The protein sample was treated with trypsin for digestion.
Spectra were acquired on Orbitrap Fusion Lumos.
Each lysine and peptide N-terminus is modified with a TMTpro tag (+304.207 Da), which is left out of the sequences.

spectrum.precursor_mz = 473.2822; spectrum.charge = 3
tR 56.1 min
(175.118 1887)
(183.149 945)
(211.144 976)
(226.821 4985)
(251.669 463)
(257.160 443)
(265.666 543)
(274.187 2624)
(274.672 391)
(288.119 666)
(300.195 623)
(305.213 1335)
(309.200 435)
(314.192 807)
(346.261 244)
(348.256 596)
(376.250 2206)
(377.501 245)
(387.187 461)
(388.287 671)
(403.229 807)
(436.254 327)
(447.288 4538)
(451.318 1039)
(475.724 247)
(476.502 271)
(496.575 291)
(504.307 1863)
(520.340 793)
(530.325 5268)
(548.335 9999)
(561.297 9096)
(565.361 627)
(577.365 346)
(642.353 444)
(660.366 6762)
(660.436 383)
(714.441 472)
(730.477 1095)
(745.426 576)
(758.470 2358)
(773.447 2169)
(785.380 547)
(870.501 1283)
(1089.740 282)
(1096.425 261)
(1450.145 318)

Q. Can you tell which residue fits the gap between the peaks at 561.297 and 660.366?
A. The gap equals 99.069 and corresponds to valine (V), which has a residue mass of 99.068.

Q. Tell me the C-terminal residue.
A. R, that is, arginine.

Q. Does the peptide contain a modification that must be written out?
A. Nope.

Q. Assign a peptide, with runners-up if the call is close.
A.
  AATPLVSAEVR: 0.99

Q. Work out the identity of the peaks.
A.
175.118	y1
274.187	y2
403.229	y3
561.297	y5
660.366	y6
773.447	y7
870.501	y8
376.250	b1
447.288	b2
548.335	b3
758.470	b5
257.160	y2-NH3
642.353	y6-H2O
530.325	b3-H2O
348.256	a1
520.340	a3
730.477	a5
183.149	int(PL-CO)
211.144	int(PL)
288.119	int(SAE)
387.187	int(VSAE)
305.213	tag ion

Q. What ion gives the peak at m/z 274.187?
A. Assignment for m/z 274.187: y2, i.e. the last 2 residues (VR), charge 1+.

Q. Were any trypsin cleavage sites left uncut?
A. No, none.

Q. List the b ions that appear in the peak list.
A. b1, b2, b3 and b5.